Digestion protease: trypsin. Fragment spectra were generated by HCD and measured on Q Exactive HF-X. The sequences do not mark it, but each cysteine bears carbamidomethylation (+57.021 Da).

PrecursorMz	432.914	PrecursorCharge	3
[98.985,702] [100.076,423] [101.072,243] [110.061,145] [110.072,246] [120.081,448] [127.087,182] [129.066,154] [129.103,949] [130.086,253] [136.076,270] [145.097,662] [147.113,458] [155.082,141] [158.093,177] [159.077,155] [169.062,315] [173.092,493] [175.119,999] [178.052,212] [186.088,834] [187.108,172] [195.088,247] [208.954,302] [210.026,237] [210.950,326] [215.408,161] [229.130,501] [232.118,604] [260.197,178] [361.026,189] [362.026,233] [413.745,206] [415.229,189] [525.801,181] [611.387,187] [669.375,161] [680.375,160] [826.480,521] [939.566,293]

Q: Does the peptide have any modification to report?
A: None to report.

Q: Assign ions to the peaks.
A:
m/z 147.11: y1
m/z 260.20: y2
m/z 611.39: y5
m/z 826.48: y7
m/z 413.75: y7++
m/z 939.57: y8
m/z 173.09: b2
m/z 129.10: y1-H2O
m/z 130.09: y1-NH3
m/z 525.80: y9-NH3++
m/z 155.08: b2-H2O
m/z 145.10: a2
m/z 101.07: imm(Q)
m/z 110.07: imm(H)

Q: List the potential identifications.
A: ATGQLSQTHLLK (99%)